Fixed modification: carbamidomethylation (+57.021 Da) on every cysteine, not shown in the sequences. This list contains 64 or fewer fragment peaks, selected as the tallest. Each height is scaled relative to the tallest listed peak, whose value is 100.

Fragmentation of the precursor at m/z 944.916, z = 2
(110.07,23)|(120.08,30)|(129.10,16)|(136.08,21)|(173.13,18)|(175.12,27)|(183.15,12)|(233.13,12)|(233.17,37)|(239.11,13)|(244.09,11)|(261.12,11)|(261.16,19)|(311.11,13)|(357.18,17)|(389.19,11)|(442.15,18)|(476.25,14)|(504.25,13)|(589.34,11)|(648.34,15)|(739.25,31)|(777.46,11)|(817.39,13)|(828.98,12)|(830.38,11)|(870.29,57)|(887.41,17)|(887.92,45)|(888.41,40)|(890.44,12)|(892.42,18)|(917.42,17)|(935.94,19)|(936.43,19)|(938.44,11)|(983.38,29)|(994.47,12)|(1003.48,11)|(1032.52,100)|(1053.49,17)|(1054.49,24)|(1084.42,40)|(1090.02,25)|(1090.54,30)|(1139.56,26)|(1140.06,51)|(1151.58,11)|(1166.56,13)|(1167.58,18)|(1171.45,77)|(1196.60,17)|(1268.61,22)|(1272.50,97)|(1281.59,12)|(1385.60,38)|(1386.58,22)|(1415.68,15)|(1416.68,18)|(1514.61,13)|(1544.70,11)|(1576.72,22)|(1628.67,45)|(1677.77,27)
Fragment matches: immonium F (120.08) | y1 (175.12) | a2 (233.17) | int(GGE) (244.09) | b2 (261.16) | int(GGEL) (357.18) | a5 (476.25) | b5 (504.25) | y5 (739.25) | y6 (870.29) | y7 (983.38) | y8 (1084.42) | y9 (1171.45) | y10 (1272.50) | y11 (1385.60) | y14 (1628.67)
Potential peptides: {"IFGGELTSTIMCDECR": "99%"}
PTMs: only the fixed ones | Chemical formula: C77H125N21O28S3 | Monoisotopic mass: 1887.8165 Da | Intensity explained: 38% | Bonds covered: 9 of 15 | Order not shown by the fragments: I1-F2, G3-E5, C12-C15

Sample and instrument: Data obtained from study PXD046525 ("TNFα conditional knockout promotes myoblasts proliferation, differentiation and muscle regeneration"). Sample: Mus musculus. Protease for the digest: trypsin. Recorded with HCD fragmentation (instrument: Orbitrap Exploris 480).